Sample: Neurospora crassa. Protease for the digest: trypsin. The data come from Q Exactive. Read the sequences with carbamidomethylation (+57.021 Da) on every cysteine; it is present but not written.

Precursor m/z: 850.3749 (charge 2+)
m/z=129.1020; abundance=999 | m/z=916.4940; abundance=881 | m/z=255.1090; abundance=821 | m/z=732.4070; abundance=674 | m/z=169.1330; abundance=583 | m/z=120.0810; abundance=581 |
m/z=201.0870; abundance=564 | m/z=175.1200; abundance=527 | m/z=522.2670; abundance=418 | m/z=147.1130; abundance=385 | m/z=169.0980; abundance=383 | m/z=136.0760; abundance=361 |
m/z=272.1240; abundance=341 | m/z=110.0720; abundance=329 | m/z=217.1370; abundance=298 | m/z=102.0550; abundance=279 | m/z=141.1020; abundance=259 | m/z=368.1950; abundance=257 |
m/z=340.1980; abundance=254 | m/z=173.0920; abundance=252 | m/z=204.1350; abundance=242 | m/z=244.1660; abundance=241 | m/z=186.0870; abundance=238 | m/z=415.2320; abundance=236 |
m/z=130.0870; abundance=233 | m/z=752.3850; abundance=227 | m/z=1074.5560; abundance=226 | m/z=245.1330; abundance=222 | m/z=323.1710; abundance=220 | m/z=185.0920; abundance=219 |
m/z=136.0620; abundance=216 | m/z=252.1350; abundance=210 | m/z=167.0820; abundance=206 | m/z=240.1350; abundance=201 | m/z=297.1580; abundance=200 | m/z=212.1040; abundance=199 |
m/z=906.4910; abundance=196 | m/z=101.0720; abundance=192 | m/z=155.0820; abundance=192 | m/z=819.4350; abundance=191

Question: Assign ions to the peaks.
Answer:
immonium F: 120.08
y1-H2O: 129.10
y1-NH3: 130.09
y1: 147.11
b2: 186.09
b3-H3PO4: 255.11
b4-H3PO4: 368.20
y6: 522.27
y8: 732.41
y9: 819.44
y10: 916.49
y12: 1074.56

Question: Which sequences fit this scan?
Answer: ANS[Phospho]LCGTPSPLGGGGFK
P(correct): 98%
Also possible: none found